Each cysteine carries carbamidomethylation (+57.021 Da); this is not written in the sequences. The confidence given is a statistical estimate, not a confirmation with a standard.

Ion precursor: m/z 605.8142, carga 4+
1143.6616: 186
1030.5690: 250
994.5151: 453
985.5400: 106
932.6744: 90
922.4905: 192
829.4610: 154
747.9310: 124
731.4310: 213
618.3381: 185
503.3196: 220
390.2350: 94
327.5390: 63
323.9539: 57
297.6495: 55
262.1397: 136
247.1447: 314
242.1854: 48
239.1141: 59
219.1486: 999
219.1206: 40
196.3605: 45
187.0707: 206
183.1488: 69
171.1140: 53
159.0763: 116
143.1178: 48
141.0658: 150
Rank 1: FVADGSGEYTHLLGLELDLKDK
Conf.: 99%
Formula: C109H170N26O36
Calculated mass: 2419.2271 Da
Matched intensity: 86%
Observed mass: 2419.228 Da
Stretches of unproven order: F1-V2, A3-D4, G5-S6, G7-E8, T10-L12, G14-E16, D21-K22
Identified fragments: 143.1178: int. VA-CO, 159.0763: int. AD-CO, 171.1140: int. VA, 187.0707: int. AD, 219.1486: a2, 239.1141: int. TH, 242.1854: int. LK, 247.1447: b2, 262.1397: y2, 390.2350: y3, 503.3196: y4, 618.3381: y5, 731.4310: y6, 747.9310: y13^2+, 829.4610: y14^2+, 922.4905: y16^2+, 994.5151: y18^2+, 1030.5690: y9, 1143.6616: y10

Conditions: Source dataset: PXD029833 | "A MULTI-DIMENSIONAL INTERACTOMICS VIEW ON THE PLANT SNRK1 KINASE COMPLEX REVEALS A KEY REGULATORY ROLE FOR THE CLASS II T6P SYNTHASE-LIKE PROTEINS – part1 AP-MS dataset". Sample species: Arabidopsis thaliana. Protease: trypsin.